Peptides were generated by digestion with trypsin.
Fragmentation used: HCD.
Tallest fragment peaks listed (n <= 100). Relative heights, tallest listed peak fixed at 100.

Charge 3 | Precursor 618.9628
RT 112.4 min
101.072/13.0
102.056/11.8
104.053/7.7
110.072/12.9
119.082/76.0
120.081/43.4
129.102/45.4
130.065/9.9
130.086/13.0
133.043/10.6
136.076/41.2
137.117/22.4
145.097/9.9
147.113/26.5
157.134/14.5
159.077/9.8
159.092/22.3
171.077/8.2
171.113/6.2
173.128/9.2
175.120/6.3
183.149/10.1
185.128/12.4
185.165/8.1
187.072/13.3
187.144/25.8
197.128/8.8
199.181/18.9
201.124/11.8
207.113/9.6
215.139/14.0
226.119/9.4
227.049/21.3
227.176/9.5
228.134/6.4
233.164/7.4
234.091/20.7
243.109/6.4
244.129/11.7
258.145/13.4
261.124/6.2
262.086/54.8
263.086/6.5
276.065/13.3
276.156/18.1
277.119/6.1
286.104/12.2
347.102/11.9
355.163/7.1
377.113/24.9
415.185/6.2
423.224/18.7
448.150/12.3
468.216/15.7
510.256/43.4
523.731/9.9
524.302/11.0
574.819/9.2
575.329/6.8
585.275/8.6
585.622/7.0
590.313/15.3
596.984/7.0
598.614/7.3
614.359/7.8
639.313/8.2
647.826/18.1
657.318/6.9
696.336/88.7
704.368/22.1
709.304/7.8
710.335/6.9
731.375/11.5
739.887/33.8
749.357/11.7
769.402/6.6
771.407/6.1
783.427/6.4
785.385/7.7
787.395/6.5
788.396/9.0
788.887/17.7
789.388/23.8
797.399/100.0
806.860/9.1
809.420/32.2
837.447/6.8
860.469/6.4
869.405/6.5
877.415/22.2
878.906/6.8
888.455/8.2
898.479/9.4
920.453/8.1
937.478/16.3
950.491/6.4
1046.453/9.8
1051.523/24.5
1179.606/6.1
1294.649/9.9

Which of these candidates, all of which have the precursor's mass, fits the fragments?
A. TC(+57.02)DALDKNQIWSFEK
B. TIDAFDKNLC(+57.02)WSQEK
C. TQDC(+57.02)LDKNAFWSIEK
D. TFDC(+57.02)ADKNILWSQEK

A, TC(+57.02)DALDKNQIWSFEK. Matched b and y ions: 21 for A, 4 for B, 6 for C and 3 for D.

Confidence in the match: almost certain, 99%
Marked peaks: 147.113 y(1); 276.156 y(2); 423.224 y(3); 510.256 y(4); 696.336 y(5); 809.420 y(6); 937.478 y(7); 1051.523 y(8); 1179.606 y(9); 590.313 y(9)^2; 1294.649 y(10); 647.826 y(10)^2; 704.368 y(11)^2; 739.887 y(12)^2; 797.399 y(13)^2; 877.415 y(14)^2; 585.275 y(14)^3; 262.086 b(2); 377.113 b(3); 448.150 b(4); 1046.453 b(9); 523.731 b(9)^2; 129.102 y(1)-H2O; 130.086 y(1)-NH3; 258.145 y(2)-H2O; 920.453 y(7)-NH3; 639.313 y(10)-NH3^2; 731.375 y(12)-NH3^2; 788.396 y(13)-H2O^2; 788.887 y(13)-NH3^2; 234.091 a(2); 157.134 internal-AL-CO; 159.077 internal-DA-CO; 185.128 internal-AL; 187.072 internal-DA; 243.109 internal-NQ; 244.129 internal-DK; 276.065 internal-C(+57.02)D; 277.119 internal-FE; 347.102 internal-C(+57.02)DA; 415.185 internal-DALD; 101.072 immonium Q; 102.056 immonium E; 120.081 immonium F; 133.043 immonium C(cam); 159.092 immonium W; 789.388 y(13)-NH3^2 iso1